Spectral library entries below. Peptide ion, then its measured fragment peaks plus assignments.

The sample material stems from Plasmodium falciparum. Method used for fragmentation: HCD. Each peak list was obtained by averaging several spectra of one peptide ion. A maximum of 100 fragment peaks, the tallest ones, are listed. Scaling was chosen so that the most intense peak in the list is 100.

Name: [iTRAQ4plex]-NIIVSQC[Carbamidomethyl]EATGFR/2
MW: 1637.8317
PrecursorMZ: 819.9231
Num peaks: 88
101.071 2 imm Q
102.055 3 imm E
110.072 12
129.102 6
130.087 3
133.043 2 imm C(cam)
136.076 8
143.118 9
145.108 28 cleaved tag
147.113 5
157.109 1 y1-H2O
158.093 5 y1-NH3
162.135 2
175.119 22 y1
177.102 2
185.165 1
188.151 3
199.181 1 int II-CO
200.140 2
216.098 3 int SQ
227.176 2 int II
228.135 3
228.183 3
230.199 2
231.158 11 a1
246.157 6
257.151 3
258.194 5
259.153 95 b1
260.137 4
272.071 2 int C[Carbamidomethyl]E-H2O
290.081 3 int C[Carbamidomethyl]E
291.216 19
301.200 1
305.161 3 y2-NH3
322.188 2 y2
341.219 2
344.242 24 a2
361.118 5 int C[Carbamidomethyl]EA
362.183 3 y3-NH3
370.234 3
371.255 5
372.237 100 b2
376.130 2 int SQC[Carbamidomethyl]
379.210 7 y3
388.270 2
401.113 1
404.300 6
414.163 1
418.140 1 int QC[Carbamidomethyl]E
440.301 4
457.327 16 a3
463.230 5 y4-NH3
480.258 6 y4
483.318 2
485.322 58 b3
505.173 2 int SQC[Carbamidomethyl]E
534.268 2 y5-NH3
551.295 19 y5
556.396 2 a4
576.209 2
584.391 19 b4
653.413 4 b5-H2O
671.422 3 b5
680.339 6 y6
781.471 2 b6-H2O
810.921 3 prec-H2O++
811.417 4 prec-NH3++
823.343 2 y7-NH3
840.369 12 y7
950.416 2 y8-H2O
951.403 4 y8-NH3
968.427 10 y8
1037.449 3 y9-H2O
1038.438 3 y9-NH3
1055.460 61 y9
1110.502 1
1136.517 3 y10-H2O
1154.528 57 y10
1249.604 2 y11-H2O
1250.595 2 y11-NH3
1267.613 32 y11
1380.698 13 y12
1477.719 3
1494.740 24
1505.712 1
1506.711 2
1507.713 3
Conf.: firm, 99%

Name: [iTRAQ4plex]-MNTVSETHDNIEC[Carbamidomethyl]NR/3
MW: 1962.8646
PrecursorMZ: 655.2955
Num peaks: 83
110.072 100 imm H
129.103 12
133.043 4 imm C(cam)
136.076 6
145.108 25 cleaved tag
145.114 6
158.093 6 y1-NH3
166.062 6
175.119 24 y1
181.109 3
199.072 3 int SE-H2O
211.120 5 int TH-CO
212.103 3
216.099 7 int NT
217.083 5 int SE
228.135 4 int NI
230.078 4 int DN
239.114 11 int TH
246.092 5
248.156 7 a1
253.094 15 int HD
260.137 4
272.136 6 y2-NH3
276.151 10 b1
289.163 7 y2
291.216 29
300.121 3
347.139 7
354.142 7 int THD
367.138 4 int HDN
388.269 4
390.194 10 b2
404.300 5
415.141 3
432.167 6 y3-NH3
447.217 8
449.194 27 y3
468.185 3 int THDN
473.232 25 b3-H2O
491.242 25 b3
508.753 7
520.717 4 y8-NH3++
522.752 7 b8++
529.229 28 y8++
544.270 4
546.285 13
562.316 5 a4
570.217 4
572.300 15 b4-H2O
578.236 38 y4
579.752 11 y9++
580.264 32 b9++
588.222 7
590.312 26 b4
623.287 6
628.282 3 b10-H2O++
629.271 5
637.286 22 b10++
643.624 3
644.283 3
649.349 3 a5
649.625 15 prec-NH3+++
659.331 16 b5-H2O
677.343 15 b5
691.321 23 y5
693.829 4 b11++
701.302 4
737.329 3 y12++
758.348 4 b12++
787.851 3 y13++
788.378 12 b6-H2O
805.365 60 y6
844.871 6 y14++
889.424 14 b7-H2O
902.377 4 y7-H2O
903.365 9 y7-NH3
907.438 14 b7
910.894 3
920.392 74 y7
1057.452 17 y8
1158.497 8 y9
1164.583 19
1374.569 9 y11
Conf.: firm, 99%

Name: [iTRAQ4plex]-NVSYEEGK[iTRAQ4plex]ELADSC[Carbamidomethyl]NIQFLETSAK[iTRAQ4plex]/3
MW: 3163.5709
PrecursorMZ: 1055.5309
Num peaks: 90
110.072 7
136.076 7 imm Y
145.109 49 cleaved tag
200.139 5 int NI-CO
228.135 4 int NI
228.182 11
231.113 4
231.157 12 a1
233.165 6
242.150 5 int IQ
243.134 5 int EL
246.193 6
248.070 6 int SC[Carbamidomethyl]
259.153 71 b1
275.082 7 int C[Carbamidomethyl]N
276.135 8 int QF
289.211 4
291.215 97 y1
330.226 18 a2
358.222 28 b2
362.113 5 int SC[Carbamidomethyl]N
362.253 60 y2
372.192 4
378.249 5
388.166 4 int C[Carbamidomethyl]NI
389.219 6 int IQF
417.259 5 a3
427.244 34 b3-H2O
431.274 8 y3-H2O
445.254 25 b3
449.285 70 y3
459.269 10 int EGK[iTRAQ4plex]
475.198 4 int SC[Carbamidomethyl]NI
506.306 4
525.293 5 y8-H2O++
532.322 8 y4-H2O
549.333 4
550.333 100 y4
562.312 4
572.354 5 int GK[iTRAQ4plex]EL
580.321 10 a4
584.318 5
588.312 9 int EEGK[iTRAQ4plex]
590.229 3
590.307 28 b4-H2O
598.317 18 b8++
608.319 11 b4
643.352 11
648.839 11
661.366 23 y5-H2O
662.837 42 b9++
679.376 65 y5
701.399 5
705.381 7
717.356 4
719.379 23 b10++
737.361 22 b5
754.897 17 b11++
758.418 9
792.461 55 y6
803.399 4 b12-H2O++
803.905 5 b12-NH3++
811.911 5
812.411 51 b12++
838.408 8 a6
846.922 6 b13-H2O++
855.927 8 b13++
866.403 15 b6
880.421 4
881.430 5
887.462 5
921.947 7
926.937 4 b14-H2O++
935.943 7 b14++
939.530 44 y7
947.458 5
967.449 5
978.968 4
983.959 5 b15-H2O++
992.464 5
992.963 35 b15++
1049.507 11 b16++
1049.859 11 prec-NH3+++
1050.569 12 y8-NH3
1067.590 20 y8
1080.534 4
1113.537 8 b17++
1181.682 4
1196.632 4
1324.663 4 b9
Conf.: firm, 99%

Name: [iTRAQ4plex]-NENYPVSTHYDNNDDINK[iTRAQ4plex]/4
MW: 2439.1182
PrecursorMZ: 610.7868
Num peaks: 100
102.055 5 imm E
110.072 23 imm H
129.103 17
130.087 5
133.044 8
133.061 5
136.076 63 imm Y
145.109 21 cleaved tag
147.114 6
162.077 6
169.134 6 int PV-CO
175.120 3
181.098 8
184.073 9
185.057 4
197.130 3 int PV
200.140 5 int IN-CO
201.125 8
202.083 5 int DN-CO
212.068 9
228.135 4 int IN
228.184 12
229.094 12 int NN
230.079 7 int DN
233.166 4
244.179 4
259.153 9 b1
291.216 65 y1
297.158 4
297.194 4
299.064 4
301.132 4 int HY
301.201 9
309.085 4
325.153 4
326.148 6 int STH
335.670 6
344.183 10
345.227 5
348.239 5
352.697 4
355.072 17
370.180 6
371.207 4
378.694 14
381.683 4
387.250 4 y2-H2O
388.198 7 b2
388.233 25 y2-NH3
402.249 4
403.256 5
404.302 4
405.260 100 y2
416.226 4
424.198 9
459.271 6
474.247 3 a3
489.212 3 int STHY
502.241 45 b3
518.345 20 y3
519.303 11
561.317 7
573.314 12
574.408 3
577.631 5
578.639 5
578.972 6
584.784 3 b9-H2O++
593.788 3 b9++
606.337 15
615.363 3 y4-H2O
624.336 3
633.378 12 y4
637.310 18 a4
663.300 3
664.299 3
665.305 53 b4
686.330 3
687.359 13
703.355 11
720.380 23
732.834 6 b11++
756.380 12
789.856 7 b12++
815.376 6
816.442 6
819.393 3
833.468 9
847.389 13
861.431 7 b6
874.301 3
947.348 3
953.393 5 b15-NH3++
961.906 6 b15++
969.487 5
980.540 3
994.458 4
1045.357 3
1062.385 3
1258.497 4
Conf.: firm, 99%